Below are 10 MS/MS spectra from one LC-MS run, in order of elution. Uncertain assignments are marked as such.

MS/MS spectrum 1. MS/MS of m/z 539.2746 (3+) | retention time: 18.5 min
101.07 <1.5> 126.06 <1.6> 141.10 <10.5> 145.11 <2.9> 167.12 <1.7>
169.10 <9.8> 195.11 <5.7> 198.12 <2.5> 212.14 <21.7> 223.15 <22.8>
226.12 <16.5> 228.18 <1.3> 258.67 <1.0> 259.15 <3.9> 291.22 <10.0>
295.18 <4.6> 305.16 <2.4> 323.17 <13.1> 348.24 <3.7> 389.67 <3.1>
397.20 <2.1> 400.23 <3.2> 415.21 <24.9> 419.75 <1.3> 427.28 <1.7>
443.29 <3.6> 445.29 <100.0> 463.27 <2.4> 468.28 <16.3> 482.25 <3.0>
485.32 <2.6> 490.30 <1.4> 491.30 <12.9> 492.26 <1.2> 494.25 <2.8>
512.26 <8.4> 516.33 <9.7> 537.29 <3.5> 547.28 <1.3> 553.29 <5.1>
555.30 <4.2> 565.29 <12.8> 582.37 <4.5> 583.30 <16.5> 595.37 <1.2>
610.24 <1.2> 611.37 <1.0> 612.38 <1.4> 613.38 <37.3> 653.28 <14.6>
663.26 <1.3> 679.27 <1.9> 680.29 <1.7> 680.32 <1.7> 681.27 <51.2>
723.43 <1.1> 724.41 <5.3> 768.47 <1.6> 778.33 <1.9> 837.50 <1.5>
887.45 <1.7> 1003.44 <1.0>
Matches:
  [+144.1021]-NSS[+79.9663]PAPPQPAPGK[+144.1021] | 0.70
  [+144.1021]-NS[+79.9663]SPAPPQPAPGK[+144.1021] | 0.30
Fragment annotation for the leading candidate: Imm-Q 101.07; internal PA-CO 141.10; internal PP-CO 167.12; internal PA 169.10; internal PP 195.11; internal PQ-CO 198.12; y3++ 223.15; internal PQ 226.12; y4++ 258.67; b1 259.15; y1 291.22; internal PPQ 323.17; y2 348.24; b3-H3PO4 415.21; y7++ 419.75; y3-H2O 427.28; y3 445.29; y8++ 468.28; b4-H3PO4 512.26; y4 516.33; b5-H3PO4 583.30; b4 610.24; y5 613.38; a5 653.28; b5-H2O 663.26; b5 681.27; y6-NH3 724.41; b6 778.33; b8 1003.44

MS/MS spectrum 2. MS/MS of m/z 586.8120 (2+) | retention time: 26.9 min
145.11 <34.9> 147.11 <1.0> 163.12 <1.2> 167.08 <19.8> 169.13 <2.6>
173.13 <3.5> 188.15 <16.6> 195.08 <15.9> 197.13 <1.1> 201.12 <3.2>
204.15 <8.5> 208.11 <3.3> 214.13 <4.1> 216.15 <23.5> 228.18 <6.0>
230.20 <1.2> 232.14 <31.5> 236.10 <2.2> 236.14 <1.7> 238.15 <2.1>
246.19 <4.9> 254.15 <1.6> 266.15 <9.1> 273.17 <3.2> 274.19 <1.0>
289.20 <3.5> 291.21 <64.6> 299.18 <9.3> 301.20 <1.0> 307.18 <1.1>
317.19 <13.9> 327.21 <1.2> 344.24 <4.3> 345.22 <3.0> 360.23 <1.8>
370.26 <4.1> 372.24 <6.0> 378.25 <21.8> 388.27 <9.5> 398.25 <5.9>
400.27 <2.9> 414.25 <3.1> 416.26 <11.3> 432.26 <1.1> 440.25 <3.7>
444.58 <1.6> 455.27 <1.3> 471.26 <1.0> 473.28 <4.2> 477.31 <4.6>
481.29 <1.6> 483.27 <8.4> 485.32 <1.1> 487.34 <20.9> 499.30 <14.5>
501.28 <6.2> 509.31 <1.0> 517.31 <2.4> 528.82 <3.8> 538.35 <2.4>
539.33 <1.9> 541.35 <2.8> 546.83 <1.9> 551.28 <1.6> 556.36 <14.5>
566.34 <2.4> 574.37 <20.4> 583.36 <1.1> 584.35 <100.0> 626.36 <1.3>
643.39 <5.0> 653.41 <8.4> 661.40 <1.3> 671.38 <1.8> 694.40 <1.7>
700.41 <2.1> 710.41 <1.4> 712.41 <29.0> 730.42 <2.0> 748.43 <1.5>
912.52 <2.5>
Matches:
  [+144.1021]-SISS[+79.9663]PVSK[+144.1021] | 0.95
  [+144.1021]-SIS[+79.9663]SPVSK[+144.1021] | 0.05
Fragment annotation for the leading candidate: cleaved tag 145.11; a1 204.15; b1 232.14; y1-NH3 274.19; y1 291.21; b2-H2O 327.21; b2 345.22; y2-H2O 360.23; y2 378.25; b3-H2O 414.25; b3 432.26; y3 477.31; b4-H3PO4 501.28; y4-H2O 556.36; y4 574.37; y5-H3PO4 643.39; y6-H3PO4 730.42

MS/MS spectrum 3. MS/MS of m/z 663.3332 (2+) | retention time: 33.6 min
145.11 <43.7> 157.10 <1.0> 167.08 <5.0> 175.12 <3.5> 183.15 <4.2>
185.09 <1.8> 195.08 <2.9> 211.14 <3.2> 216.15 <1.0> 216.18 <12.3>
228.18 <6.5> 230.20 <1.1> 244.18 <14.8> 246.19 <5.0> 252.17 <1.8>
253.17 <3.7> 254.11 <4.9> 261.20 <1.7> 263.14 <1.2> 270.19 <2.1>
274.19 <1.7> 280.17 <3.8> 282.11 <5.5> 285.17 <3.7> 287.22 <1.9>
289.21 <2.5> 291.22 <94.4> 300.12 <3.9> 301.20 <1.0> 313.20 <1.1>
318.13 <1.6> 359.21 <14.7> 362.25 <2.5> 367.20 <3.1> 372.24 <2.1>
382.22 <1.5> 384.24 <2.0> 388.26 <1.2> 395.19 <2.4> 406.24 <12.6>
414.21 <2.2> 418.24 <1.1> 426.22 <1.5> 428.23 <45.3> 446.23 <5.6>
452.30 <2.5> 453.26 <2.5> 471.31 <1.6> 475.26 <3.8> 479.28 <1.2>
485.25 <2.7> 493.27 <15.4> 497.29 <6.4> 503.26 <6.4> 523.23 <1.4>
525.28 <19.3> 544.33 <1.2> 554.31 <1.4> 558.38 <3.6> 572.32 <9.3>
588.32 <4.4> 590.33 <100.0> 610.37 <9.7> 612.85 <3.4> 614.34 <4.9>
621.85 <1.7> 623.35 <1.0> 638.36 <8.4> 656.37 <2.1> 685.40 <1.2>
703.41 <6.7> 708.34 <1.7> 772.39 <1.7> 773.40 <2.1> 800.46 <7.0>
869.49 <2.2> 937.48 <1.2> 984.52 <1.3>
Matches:
  [+144.1021]-VDS[+79.9663]PLPSDK[+144.1021] | 0.99
Fragment annotation: cleaved tag 145.11; internal PS-CO 157.10; internal PS-H2O 167.08; internal PL-CO 183.15; internal PS 185.09; internal PL 211.14; a1 216.18; b1 244.18; y1-NH3 274.19; internal PSD-H2O 282.11; y1 291.22; internal PSD 300.12; b2 359.21; y2 406.24; b3-H3PO4 428.23; y3-H2O 475.26; y3 493.27; b4-H3PO4 525.28; y4-H2O 572.32; y4 590.33; precursor-H3PO4++ 614.34; b5-H3PO4 638.36; y5-H2O 685.40; y5 703.41; y6 800.46; y7-H3PO4 869.49; b8-H3PO4 937.48; y8-H3PO4 984.52

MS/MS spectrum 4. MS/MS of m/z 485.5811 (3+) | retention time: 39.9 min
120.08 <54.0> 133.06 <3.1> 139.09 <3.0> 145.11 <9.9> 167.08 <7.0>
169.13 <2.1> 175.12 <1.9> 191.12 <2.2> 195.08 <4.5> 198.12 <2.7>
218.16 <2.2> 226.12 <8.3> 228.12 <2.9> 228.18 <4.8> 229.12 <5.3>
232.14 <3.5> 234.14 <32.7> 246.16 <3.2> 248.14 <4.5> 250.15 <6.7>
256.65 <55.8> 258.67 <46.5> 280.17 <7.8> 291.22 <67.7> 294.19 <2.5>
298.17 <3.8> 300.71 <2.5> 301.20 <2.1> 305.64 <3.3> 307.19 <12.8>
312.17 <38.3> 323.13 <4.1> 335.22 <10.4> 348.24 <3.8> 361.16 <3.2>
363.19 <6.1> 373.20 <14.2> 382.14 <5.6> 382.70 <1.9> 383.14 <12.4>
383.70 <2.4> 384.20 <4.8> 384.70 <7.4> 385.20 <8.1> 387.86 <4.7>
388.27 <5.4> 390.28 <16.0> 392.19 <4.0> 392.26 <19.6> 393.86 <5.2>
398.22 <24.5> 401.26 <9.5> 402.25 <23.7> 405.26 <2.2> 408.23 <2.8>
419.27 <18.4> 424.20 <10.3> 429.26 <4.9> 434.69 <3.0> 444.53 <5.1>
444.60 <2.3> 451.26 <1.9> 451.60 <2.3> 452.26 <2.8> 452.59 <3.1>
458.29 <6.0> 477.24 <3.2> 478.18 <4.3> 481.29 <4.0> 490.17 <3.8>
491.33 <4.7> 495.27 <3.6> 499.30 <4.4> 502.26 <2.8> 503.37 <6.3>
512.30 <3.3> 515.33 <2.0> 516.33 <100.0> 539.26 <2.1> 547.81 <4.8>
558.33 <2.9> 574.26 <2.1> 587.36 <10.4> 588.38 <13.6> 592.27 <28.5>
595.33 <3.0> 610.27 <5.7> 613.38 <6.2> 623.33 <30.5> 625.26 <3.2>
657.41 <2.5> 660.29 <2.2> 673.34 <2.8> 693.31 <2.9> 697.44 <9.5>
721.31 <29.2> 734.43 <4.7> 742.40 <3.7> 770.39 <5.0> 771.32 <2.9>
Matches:
  [+144.1021]-SPS[+79.9663]PQFAPQK[+144.1021] | 0.90
  [+144.1021]-S[+79.9663]PSPQFAPQK[+144.1021] | 0.10
Fragment annotation for the leading candidate: Imm-F 120.08; cleaved tag 145.11; internal PQ-CO 198.12; internal PQ 226.12; b1 232.14; y3-NH3++ 250.15; y3++ 258.67; y1 291.22; y4++ 294.19; a2 301.20; b3-H3PO4 398.22; y2-H2O 401.26; y2-NH3 402.25; y2 419.27; b3-H2O 478.18; internal PS[+79.9663]PQ 490.17; b4-H3PO4 495.27; y3-NH3 499.30; y3 516.33; y4 587.36; b5-H3PO4 623.33; a5 693.31; b5 721.31; y5 734.43; b6-H3PO4 770.39

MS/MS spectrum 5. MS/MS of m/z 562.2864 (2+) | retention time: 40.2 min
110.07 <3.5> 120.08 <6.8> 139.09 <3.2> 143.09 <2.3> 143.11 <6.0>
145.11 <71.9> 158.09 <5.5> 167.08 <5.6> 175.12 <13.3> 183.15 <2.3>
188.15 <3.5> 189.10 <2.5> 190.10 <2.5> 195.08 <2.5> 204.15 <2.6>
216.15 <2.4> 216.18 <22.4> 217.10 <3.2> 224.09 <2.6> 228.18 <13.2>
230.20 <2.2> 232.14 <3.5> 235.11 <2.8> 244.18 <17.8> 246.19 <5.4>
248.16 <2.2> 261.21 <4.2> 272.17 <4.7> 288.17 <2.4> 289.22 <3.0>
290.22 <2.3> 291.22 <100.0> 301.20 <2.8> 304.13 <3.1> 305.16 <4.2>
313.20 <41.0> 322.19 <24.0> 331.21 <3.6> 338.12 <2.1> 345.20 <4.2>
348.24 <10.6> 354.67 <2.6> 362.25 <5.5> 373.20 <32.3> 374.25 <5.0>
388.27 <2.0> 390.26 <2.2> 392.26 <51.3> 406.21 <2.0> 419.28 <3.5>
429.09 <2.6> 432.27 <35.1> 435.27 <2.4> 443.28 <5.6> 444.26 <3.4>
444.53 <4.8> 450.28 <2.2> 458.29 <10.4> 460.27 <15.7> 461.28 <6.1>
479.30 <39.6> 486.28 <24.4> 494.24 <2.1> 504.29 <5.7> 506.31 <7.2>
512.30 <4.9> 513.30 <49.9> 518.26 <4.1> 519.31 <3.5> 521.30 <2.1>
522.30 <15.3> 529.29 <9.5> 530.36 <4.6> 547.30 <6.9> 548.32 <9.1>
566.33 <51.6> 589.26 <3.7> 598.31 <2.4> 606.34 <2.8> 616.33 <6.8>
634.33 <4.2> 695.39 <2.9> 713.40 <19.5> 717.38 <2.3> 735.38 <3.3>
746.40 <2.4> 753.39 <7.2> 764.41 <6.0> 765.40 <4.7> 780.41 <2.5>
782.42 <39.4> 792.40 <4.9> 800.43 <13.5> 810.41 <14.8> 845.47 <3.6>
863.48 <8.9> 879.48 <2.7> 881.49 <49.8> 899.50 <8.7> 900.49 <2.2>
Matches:
  [+144.1021]-VS[+79.9663]FSSTK[+144.1021] | 0.99
Fragment annotation: Imm-F 120.08; cleaved tag 145.11; a1 216.18; internal FS-H2O 217.10; internal FS 235.11; b1 244.18; y1 291.22; b2-H3PO4 313.20; y2-H2O 374.25; y2 392.26; b3-H3PO4 460.27; y3-H2O 461.28; y3 479.30; precursor-H3PO4++ 513.30; b4-H3PO4 547.30; y4-H2O 548.32; y4 566.33; b5-H3PO4 634.33; y5-H2O 695.39; y5 713.40; b6-H3PO4 735.38; y6-H3PO4 782.42

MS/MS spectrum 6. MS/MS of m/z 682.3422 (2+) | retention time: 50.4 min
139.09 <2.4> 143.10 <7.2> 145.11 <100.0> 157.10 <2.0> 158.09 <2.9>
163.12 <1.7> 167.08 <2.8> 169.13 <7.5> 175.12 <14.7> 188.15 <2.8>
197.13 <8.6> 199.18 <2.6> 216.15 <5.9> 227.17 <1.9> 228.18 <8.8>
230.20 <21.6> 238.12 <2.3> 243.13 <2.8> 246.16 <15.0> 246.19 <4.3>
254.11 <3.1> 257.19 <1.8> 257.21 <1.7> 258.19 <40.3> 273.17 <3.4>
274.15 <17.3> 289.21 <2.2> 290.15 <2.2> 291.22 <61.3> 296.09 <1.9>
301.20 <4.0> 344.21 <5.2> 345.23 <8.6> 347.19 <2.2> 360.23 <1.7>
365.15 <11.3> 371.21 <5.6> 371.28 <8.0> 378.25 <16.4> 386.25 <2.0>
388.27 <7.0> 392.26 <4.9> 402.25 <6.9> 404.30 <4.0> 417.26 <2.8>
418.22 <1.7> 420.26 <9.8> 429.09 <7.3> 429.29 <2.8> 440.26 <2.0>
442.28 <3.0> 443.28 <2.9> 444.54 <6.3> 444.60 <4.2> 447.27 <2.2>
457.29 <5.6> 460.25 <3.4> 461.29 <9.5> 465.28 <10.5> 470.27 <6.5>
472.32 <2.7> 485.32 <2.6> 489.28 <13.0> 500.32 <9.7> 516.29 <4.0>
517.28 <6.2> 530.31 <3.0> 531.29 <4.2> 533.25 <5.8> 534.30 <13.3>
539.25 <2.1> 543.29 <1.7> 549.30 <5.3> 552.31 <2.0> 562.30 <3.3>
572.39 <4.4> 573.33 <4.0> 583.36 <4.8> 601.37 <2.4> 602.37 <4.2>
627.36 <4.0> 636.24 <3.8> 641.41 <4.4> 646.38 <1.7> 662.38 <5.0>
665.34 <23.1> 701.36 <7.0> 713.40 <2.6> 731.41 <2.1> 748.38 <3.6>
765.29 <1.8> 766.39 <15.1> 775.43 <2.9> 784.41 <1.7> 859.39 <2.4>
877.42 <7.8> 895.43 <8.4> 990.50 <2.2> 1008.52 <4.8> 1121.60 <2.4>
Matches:
  [+144.1021]-IIETMS[+79.9663]SSK[+144.1021] | 0.90
  [+144.1021]-IIETMSS[+79.9663]SK[+144.1021] | 0.05
Fragment annotation for the leading candidate: cleaved tag 145.11; a1 230.20; b1 258.19; y1 291.22; y2-H2O 360.23; b2 371.28; y2 378.25; y3-H2O 447.27; y3 465.28; a3 472.32; b3 500.32; y4-H3PO4 534.30; b4-H2O 583.36; b4 601.37; y5-H3PO4 665.34; y6-H3PO4 766.39; y7-H3PO4 895.43; y8-H3PO4 1008.52

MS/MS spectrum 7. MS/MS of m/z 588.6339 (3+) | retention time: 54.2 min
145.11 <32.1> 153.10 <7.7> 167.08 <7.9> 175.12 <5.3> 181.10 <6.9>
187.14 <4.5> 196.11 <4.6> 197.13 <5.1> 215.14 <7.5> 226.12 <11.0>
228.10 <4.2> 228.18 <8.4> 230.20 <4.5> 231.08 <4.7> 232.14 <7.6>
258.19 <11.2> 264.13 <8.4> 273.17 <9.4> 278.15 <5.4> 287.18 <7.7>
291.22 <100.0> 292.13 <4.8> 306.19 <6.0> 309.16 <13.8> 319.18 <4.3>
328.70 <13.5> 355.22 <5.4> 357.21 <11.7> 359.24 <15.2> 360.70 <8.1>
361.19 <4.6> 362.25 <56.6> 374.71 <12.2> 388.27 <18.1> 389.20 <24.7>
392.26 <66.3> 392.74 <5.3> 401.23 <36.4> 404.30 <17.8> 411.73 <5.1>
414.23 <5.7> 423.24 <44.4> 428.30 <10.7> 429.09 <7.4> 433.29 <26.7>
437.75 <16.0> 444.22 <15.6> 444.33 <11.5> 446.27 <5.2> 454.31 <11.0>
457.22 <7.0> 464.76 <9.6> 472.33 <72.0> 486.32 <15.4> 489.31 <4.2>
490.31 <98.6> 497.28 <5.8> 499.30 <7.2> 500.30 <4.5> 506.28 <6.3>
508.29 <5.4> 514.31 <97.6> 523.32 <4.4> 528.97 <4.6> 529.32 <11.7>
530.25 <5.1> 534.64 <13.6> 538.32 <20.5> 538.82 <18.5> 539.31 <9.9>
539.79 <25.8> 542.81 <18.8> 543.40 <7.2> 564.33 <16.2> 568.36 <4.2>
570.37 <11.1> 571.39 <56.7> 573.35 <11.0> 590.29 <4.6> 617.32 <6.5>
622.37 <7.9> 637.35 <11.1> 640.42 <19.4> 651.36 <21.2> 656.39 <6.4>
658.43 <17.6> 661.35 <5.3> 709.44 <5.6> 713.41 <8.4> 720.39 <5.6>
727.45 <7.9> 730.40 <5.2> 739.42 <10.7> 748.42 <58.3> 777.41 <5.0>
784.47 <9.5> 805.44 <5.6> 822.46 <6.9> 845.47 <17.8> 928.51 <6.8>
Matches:
  [+144.1021]-ITLVSSGSGT[+79.9663]M[+15.9949]GAAK[+144.1021] | 0.45
  [+144.1021]-ITLVSS[+79.9663]GSGTM[+15.9949]GAAK[+144.1021] | 0.40
  [+144.1021]-ITLVSSGS[+79.9663]GTM[+15.9949]GAAK[+144.1021] | 0.10
Fragment annotation for the leading candidate: cleaved tag 145.11; a1 230.20; b1 258.19; y5-CH4SO++ 287.18; y1 291.22; y5++ 319.18; b2 359.24; y6-H3PO4++ 360.70; y2 362.25; y7-H3PO4++ 389.20; y3 433.29; a3 444.33; b3-H2O 454.31; b3 472.33; y4 490.31; a4 543.40; b4 571.39; y5-CH4SO 573.35; y5 637.35; b5-H2O 640.42; b5 658.43; y6-H3PO4 720.39; b6-H2O 727.45; y7-H3PO4 777.41; b7-H2O 784.47

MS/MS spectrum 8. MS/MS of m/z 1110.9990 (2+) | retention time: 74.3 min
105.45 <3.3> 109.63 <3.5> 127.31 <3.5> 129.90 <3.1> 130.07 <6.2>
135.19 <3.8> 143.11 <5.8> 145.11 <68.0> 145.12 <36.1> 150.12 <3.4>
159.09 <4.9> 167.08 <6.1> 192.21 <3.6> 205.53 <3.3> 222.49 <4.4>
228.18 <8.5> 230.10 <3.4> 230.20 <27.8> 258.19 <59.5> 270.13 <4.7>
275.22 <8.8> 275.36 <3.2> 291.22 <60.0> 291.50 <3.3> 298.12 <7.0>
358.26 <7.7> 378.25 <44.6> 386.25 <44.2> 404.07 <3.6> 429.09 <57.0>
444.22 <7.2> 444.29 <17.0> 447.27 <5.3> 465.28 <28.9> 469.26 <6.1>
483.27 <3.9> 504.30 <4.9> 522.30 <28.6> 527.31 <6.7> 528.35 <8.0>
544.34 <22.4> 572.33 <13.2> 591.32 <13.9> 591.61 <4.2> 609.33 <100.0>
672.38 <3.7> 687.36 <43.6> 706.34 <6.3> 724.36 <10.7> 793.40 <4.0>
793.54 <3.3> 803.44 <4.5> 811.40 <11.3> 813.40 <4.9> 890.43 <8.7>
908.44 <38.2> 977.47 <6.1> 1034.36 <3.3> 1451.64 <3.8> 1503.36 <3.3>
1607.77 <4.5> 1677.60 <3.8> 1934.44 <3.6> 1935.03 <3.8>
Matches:
  [+144.1021]-LQWDGSSDLS[+79.9663]PSDSGSSK[+144.1021] | 0.55
  [+144.1021]-LQWDGS[+79.9663]SDLSPSDSGSSK[+144.1021] | 0.25
  [+144.1021]-LQWDGSS[+79.9663]DLSPSDSGSSK[+144.1021] | 0.15
Fragment annotation for the leading candidate: Imm-W 159.09; a1 230.20; b1 258.19; y1 291.22; a2 358.26; y2 378.25; b2 386.25; y3-H2O 447.27; y3 465.28; y4-H2O 504.30; y4 522.30; a3 544.34; b3 572.33; y5 609.33; b4 687.36; y6-H2O 706.34; y6 724.36; y7 811.40; b6-H2O 813.40; y8-H2O 890.43; y8 908.44; y9-H3PO4 977.47

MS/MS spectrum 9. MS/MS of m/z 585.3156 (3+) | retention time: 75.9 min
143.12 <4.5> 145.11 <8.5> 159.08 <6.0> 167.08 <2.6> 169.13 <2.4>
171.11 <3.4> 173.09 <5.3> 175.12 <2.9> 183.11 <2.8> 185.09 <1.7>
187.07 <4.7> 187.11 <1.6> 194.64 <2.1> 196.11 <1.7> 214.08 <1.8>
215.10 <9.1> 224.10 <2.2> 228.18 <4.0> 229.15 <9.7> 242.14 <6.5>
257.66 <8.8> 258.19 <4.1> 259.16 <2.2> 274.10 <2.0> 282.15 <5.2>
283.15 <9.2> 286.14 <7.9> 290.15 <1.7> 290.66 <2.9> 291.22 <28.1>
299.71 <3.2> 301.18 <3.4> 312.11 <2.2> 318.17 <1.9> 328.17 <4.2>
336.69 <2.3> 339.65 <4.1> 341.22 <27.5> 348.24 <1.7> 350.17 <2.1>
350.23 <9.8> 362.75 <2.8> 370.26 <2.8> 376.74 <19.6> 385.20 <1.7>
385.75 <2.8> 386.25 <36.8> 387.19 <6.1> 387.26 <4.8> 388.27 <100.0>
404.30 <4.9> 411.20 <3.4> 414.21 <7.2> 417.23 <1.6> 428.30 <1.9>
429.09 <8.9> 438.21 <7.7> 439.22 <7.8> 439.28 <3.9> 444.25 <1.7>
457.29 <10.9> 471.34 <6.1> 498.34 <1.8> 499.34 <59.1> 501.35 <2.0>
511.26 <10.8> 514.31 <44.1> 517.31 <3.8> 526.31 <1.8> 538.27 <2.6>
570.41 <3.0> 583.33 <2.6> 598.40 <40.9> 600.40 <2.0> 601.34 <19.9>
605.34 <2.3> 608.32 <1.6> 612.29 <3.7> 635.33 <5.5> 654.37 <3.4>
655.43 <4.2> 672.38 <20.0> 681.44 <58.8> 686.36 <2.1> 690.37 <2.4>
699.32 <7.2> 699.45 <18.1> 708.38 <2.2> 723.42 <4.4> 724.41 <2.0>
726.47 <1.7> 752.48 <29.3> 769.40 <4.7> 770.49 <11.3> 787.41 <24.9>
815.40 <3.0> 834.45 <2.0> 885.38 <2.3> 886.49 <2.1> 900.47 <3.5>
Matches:
  [+144.1021]-IQIVTAVDASGS[+79.9663]PK[+144.1021] | 0.99
Fragment annotation: internal AV-CO 143.12; cleaved tag 145.11; internal AS 159.08; internal AV 171.11; internal TA 173.09; internal DA 187.07; internal VD-CO 187.11; y2++ 194.64; internal VD 215.10; y3-H3PO4++ 229.15; y4-H3PO4++ 257.66; b1 258.19; internal DAS 274.10; internal AVD 286.14; y1 291.22; y5-H3PO4++ 301.18; y6-H3PO4++ 336.69; y5++ 350.17; y2-H2O 370.26; b2 386.25; internal TAVD 387.19; y2 388.27; y3-H3PO4 457.29; a3 471.34; b3 499.34; y4-H3PO4 514.31; a4 570.41; b4 598.40; y5-H3PO4 601.34; y4 612.29; y6-H3PO4 672.38; b5-H2O 681.44; y5 699.32; b5 699.45; b6-H2O 752.48; b6 770.49; y7-H3PO4 787.41; y7 885.38

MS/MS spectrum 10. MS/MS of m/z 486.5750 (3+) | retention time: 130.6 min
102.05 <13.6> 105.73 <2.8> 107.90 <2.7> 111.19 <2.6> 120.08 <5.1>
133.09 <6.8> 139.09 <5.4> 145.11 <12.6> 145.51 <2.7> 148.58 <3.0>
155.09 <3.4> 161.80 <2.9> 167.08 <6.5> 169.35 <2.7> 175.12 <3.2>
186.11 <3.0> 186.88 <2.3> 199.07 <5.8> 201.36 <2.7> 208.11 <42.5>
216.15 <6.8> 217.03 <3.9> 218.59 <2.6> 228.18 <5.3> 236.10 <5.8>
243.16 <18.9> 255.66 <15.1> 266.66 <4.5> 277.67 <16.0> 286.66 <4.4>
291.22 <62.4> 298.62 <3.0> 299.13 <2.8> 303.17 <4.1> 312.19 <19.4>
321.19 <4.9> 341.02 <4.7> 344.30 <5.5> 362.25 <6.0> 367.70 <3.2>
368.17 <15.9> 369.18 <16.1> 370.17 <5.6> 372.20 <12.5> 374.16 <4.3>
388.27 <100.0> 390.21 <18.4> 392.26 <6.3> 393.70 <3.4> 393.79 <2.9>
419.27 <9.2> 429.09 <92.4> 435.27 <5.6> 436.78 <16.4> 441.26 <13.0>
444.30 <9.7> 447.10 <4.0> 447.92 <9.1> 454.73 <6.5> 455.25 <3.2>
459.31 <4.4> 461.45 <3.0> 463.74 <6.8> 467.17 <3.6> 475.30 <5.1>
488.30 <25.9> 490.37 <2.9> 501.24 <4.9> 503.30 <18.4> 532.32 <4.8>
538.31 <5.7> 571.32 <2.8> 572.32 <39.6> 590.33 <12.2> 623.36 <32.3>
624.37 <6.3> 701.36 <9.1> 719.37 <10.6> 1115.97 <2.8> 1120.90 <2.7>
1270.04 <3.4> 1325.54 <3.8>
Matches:
  [+144.1021]-ASSLSESS[+79.9663]PPK[+144.1021] | 0.95
Fragment annotation: Imm-E 102.05; cleaved tag 145.11; b1 216.15; y3++ 243.16; y4-H3PO4++ 277.67; y1 291.22; b2 303.17; y5-H3PO4++ 321.19; b3-H2O 372.20; y2 388.27; b3 390.21; a4 475.30; b4 503.30; b5-H2O 572.32; b5 590.33; b6-H2O 701.36; b6 719.37

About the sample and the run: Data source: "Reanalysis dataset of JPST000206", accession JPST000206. Material from Homo sapiens was analysed. Sample details: strain: HCT116; material: cells; extract: IMAC phosphopeptide enrichment; itraq mix: metastatic clone (116, 117) and non-metastatic parent clone (114, 115). enzyme=trypsin. Spectra were acquired on LTQ Orbitrap Velos.